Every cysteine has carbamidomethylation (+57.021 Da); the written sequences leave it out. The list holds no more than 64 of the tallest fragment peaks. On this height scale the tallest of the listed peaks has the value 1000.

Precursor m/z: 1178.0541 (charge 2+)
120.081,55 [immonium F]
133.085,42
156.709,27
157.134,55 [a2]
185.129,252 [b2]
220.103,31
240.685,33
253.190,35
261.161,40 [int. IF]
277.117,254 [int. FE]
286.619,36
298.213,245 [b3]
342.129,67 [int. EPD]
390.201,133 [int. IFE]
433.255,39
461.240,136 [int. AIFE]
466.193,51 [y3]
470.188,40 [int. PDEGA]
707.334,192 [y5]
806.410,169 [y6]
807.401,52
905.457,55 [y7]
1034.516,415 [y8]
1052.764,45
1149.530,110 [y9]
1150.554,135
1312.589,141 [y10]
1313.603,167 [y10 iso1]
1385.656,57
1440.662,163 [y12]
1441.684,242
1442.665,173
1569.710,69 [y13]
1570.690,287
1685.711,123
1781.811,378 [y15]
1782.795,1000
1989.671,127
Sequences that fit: {"IAIFEPDEGAYDEVVQLCMR": "very strong, 99%"}
Chemical formula: C103H159N25O34S2
Monoisotopic mass: 2354.0923 Da
Precursor mass error: +0.6 ppm
Share of listed intensity explained: 56%
Backbone bonds with an ion: 12 of 19
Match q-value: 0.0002
Species: Trichoplusia ni
Stretches of unproven order: I1-A2, F4-E5, P6-D7, G9-A10, Q16-L17, C18-R20

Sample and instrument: Species listed for the study: Spodoptera frugiperda and Trichoplusia ni. Recorded for this sample: strain: High Five; material: cells; extract: tryptic peptides, high pH reversed-phase prefractionated; method: MaxQuant Andromeda peak list, HCD FTMS. The peptides result from digestion with trypsin. Note that fragments of known charge are reported as if singly charged.